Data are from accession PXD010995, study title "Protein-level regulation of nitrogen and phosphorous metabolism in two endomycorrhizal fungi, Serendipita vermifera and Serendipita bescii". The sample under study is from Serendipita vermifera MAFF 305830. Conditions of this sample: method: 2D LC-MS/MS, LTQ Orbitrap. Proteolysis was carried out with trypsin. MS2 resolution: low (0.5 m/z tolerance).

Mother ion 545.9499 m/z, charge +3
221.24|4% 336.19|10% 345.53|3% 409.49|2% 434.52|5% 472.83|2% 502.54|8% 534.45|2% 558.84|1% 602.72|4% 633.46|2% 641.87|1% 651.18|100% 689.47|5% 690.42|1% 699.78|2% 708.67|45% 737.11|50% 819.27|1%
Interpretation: GLSNFNGSLLLDVMR (50%)
Explained peaks: 502.54 is y9^2+ or b10^2+